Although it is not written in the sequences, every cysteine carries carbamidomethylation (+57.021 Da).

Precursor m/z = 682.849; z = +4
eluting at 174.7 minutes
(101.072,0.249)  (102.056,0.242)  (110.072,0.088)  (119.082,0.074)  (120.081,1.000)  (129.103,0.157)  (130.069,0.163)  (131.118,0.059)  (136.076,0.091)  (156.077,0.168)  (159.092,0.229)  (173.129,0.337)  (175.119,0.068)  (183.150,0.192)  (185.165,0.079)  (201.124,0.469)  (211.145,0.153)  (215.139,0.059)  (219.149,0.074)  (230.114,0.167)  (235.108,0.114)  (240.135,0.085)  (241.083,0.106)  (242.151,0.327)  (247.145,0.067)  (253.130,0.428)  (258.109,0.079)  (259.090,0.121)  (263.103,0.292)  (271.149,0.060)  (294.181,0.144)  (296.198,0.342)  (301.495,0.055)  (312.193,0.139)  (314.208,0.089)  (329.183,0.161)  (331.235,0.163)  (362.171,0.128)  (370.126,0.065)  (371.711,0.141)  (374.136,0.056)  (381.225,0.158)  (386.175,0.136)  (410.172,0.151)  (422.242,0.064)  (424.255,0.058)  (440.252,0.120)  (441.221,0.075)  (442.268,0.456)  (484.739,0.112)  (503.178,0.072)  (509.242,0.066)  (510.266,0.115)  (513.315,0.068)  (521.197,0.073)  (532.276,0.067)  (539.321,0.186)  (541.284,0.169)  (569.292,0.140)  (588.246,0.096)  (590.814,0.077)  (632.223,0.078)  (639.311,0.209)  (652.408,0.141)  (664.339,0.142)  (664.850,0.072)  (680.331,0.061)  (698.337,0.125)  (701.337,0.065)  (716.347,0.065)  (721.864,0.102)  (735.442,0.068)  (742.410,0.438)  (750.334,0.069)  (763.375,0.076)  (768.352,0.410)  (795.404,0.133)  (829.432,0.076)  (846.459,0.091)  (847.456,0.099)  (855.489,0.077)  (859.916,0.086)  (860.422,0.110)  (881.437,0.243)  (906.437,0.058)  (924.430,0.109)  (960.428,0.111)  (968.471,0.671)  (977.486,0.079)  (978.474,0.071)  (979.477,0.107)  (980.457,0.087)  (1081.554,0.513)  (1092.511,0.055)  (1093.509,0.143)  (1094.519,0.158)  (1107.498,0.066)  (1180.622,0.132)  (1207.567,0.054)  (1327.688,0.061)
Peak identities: Imm-F = 120.081, y8 = 968.471, y9 = 1081.554, b2 = 201.124, b4 = 442.268, y2 = 253.130, y6 = 768.352, b3-H2O = 296.198, a2 = 173.129, internal-IQ = 242.151, internal-FD = 263.103, Imm-Q = 101.072, y7 = 881.437, Imm-E = 102.056, y5 = 639.311, internal-PL-CO = 183.150, b5 = 539.321, y9++ = 541.284, y1 = 156.077, internal-TQ = 230.114, internal-SIQ = 329.183, y3 = 381.225, internal-PL = 211.145, internal-FDF = 410.172, internal-PLT-H2O = 294.181, b6 = 652.408, internal-PLTQE = 569.292, internal-PLT = 312.193, y13++ = 795.404, y10 = 1180.622, internal-DFV = 362.171, internal-PLTQEE = 698.337, internal-EE = 259.090, internal-QPLT = 440.252, y4 = 510.266, internal-FD-CO = 235.108, y8++ = 484.739, y14++ 13C = 860.422, y15++ = 924.430, internal-EE-H2O = 241.083, y12++ = 721.864, b3 = 314.208, Imm-H = 110.072, y14++ = 859.916, internal-QE = 258.109, y10++ = 590.814, y7++ = 441.221, internal-FV-CO = 219.149, y6-H2O = 750.334, b7-H2O = 735.442, internal-FV = 247.145, y9-H2O++ = 532.276, internal-FDFV = 509.242, y11 = 1327.688, internal-LT = 215.139, b4-H2O = 424.255
What it could be:
#1 LSIQPLTQEEFDFVLSLEEEKPH (confidence 99%)
Chemical formula: C124H190N28O41 | Monoisotopic mass: 2727.3643 Da | Explained intensity: 71% | Bonds covered: 20 of 22 | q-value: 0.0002 | Protein: Thymocyte nuclear protein 1 (THYN1, Q90679) | Residues: 220-242 | Taxon: Gallus gallus | Precursor neutral mass: 2727.367 Da | Stretches of unproven order: L1-S2, T7-Q8

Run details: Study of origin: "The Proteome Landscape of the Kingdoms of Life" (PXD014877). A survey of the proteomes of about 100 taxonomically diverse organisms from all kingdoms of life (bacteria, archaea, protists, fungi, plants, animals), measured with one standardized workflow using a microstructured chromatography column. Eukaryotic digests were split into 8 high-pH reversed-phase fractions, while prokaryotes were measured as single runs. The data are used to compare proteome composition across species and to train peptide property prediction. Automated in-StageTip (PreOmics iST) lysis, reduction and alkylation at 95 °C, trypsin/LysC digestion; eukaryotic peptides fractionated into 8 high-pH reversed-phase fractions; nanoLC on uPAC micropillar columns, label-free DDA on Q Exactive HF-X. Experimental condition: organism: Gallus gallus; fraction: high-pH fraction 7. The peptides come from proteins digested with trypsin. Precursor fragmentation: HCD.